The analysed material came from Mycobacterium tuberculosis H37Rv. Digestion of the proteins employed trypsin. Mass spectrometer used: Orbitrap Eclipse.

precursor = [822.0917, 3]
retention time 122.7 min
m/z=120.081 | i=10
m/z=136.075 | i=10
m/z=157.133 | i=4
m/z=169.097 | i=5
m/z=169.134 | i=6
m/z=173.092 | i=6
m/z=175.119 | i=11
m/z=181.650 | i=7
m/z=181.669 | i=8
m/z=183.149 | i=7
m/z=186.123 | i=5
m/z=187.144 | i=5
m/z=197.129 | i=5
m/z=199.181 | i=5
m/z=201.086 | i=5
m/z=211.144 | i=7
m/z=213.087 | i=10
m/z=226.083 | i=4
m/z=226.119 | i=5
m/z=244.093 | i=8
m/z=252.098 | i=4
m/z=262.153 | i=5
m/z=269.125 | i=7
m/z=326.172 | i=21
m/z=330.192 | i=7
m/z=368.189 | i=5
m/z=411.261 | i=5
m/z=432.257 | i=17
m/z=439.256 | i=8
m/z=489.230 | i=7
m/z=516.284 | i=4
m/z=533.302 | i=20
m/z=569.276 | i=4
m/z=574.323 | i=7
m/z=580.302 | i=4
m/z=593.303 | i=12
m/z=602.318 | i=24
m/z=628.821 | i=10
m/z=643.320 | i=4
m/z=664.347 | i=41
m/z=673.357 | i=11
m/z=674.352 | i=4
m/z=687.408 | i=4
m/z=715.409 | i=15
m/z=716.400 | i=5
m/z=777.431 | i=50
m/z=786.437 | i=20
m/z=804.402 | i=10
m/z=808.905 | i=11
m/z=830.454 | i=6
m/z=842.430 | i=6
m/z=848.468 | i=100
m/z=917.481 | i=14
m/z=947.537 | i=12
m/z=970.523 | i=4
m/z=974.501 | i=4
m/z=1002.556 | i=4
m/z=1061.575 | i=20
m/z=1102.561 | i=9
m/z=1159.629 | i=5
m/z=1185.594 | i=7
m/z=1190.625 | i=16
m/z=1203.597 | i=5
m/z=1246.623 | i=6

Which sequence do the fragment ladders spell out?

The uncharged mass of the precursor at m/z 822.0917 (3+) is 2463.253 Da.

Stepping through the y ions from the C-terminus, beginning from water plus a proton (19.018):
y1 175.119: +156.101 = R
y2 262.153: +87.034 = S
y4 432.257: +170.104 = maybe A + V, or G + L/I; order not shown
y5 533.302: +101.045 = T
y6 664.347: +131.045 = M
y7 777.431: +113.084 = L/I
y8 848.468: +71.037 = A
y9 947.537: +99.069 = V
y10 1061.575: +114.038 = N
y11 1190.625: +129.050 = E
The last y ion falls 1273.64 short of MH+, which corresponds to a gap of unknown composition

b ions: N-terminus first, starting mass one proton (1.007):
b2 211.144: +210.137 = maybe L/I + P; order not shown
b3 326.172: +115.028 = D
b4 439.256: +113.084 = L/I
b5 602.318: +163.062 = Y
b6 715.409: +113.091 = L/I
b7 786.437: +71.028 = A
b8 917.481: +131.044 = M
b9 974.501: +57.020 = G
b10 1102.561: +128.060 = Q
b11 1203.597: +101.036 = T

b 1203.597 plus y 1190.625 differs from the neutral mass plus two protons by 71.05 = A

From these steps alone: [210.137 Da]DLYLAMGQTAENVALMT[170.104 Da]SR. I and L are not distinguished.

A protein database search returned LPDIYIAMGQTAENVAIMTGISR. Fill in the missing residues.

210.137 = LP (calculated 210.137)
170.104 = GI (calculated 170.106)
The peptide's calculated mass is 2463.250 Da.

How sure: firm
Peak assignments:
m/z 175.119: y1
m/z 262.153: y2
m/z 432.257: y4
m/z 533.302: y5
m/z 664.347: y6
m/z 777.431: y7
m/z 848.468: y8
m/z 947.537: y9
m/z 1061.575: y10
m/z 1190.625: y11
m/z 211.144: b2
m/z 326.172: b3
m/z 439.256: b4
m/z 602.318: b5
m/z 715.409: b6
m/z 786.437: b7
m/z 917.481: b8
m/z 974.501: b9
m/z 1102.561: b10
m/z 1203.597: b11
m/z 516.284: y5-NH3
m/z 830.454: y8-H2O
m/z 1185.594: b11-H2O
m/z 183.149: a2
m/z 411.261: a4
m/z 574.323: a5
m/z 687.408: a6
m/z 173.092: internal TA
m/z 201.086: internal AE
m/z 213.087: internal PD
m/z 226.083: internal EN-H2O
m/z 244.093: internal EN
m/z 673.357: internal PDIYIA
m/z 136.075: imm. Y